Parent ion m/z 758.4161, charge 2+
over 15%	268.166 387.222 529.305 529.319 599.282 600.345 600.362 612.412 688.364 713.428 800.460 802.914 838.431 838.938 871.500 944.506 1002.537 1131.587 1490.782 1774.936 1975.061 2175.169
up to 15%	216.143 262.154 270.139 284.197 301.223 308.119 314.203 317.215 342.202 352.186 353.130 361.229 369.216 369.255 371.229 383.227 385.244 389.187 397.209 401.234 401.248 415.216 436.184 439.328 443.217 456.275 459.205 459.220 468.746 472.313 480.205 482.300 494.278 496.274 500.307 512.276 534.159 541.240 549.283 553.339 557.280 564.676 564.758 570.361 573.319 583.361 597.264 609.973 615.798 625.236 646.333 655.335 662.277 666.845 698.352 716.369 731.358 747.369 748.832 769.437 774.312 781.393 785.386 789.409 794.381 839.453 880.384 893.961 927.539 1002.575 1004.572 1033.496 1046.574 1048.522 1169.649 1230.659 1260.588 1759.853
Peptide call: VSVVEMASLAPLGSR
Estimated probability: 0.99
Formula: C65H114N18O21S | Error: +3.3 ppm | Matched intensity: 41% | Backbone bonds with an ion: 9 of 14 | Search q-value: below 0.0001 | Protein match: Nucleoporin pom152 (pom152, O94385) | Protein's organism: Schizosaccharomyces pombe | Measured neutral mass: 1514.818 Da | Residues the ladder does not order: V1-V3, P11-G13, S14-R15
Fragment ions: 262.154 (y2); 268.166 (b3-H2O); 385.244 (b4); 415.216 (int. SVVE); 496.274 (b5-H2O); 512.276 (y5-NH3); 529.305 (y5); 557.280 (y11-H2O++); 600.345 (y6); 688.364 (a7); 698.352 (b7-H2O); 713.428 (y7); 716.369 (b7); 785.386 (b8-H2O); 800.460 (y8); 871.500 (y9); 1002.537 (y10); 1131.587 (y11); 1230.659 (y12)

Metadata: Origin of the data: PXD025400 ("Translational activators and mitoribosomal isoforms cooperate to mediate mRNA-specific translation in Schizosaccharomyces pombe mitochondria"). Derived from Schizosaccharomyces pombe 927. Sample details: material: mitochondria; extract: anti-cMyc immunoprecipitate. Digestion enzyme: trypsin. The instrument was timsTOF Pro.